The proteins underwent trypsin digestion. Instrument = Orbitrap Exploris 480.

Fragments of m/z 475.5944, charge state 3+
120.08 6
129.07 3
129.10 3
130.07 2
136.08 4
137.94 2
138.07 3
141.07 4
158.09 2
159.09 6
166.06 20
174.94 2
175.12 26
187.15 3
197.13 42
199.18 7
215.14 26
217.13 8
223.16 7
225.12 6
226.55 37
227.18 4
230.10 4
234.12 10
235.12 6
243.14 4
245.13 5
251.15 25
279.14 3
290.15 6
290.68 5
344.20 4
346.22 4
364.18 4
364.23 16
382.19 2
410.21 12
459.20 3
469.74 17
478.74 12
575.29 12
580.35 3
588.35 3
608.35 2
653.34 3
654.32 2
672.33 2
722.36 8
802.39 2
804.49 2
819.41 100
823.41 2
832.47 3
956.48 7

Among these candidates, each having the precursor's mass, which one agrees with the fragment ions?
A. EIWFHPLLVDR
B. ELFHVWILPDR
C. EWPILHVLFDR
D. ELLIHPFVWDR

D, ELLIHPFVWDR. Matched b and y ion counts: 3 for A, 3 for B, 2 for C and 9 for D.

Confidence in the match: confident
Annotation:
- Imm-F, 120.08
- y1-NH3+, 158.09
- Imm-W, 159.09
- y1+, 175.12
- internal LL-CO, 199.18
- a2+, 215.14
- internal PF-CO, 217.13
- internal IH-CO, 223.16
- b2-H2O+, 225.12
- internal LL, 227.18
- y3-NH3++, 230.10
- internal HP, 235.12
- b2+, 243.14
- internal PF, 245.13
- internal IH, 251.15
- y4-H2O++, 279.14
- y2+, 290.15
- internal PFV, 344.20
- internal LIH, 364.23
- internal HPF, 382.19
- y6++, 410.21
- y3-NH3+, 459.20
- y7-H2O++, 469.74
- y7++, 478.74
- y4+, 575.29
- b5-H2O+, 588.35
- y5+, 722.36
- y6-NH3+, 802.39
- y6+, 819.41
- b7-H2O+, 832.47
- y7+, 956.48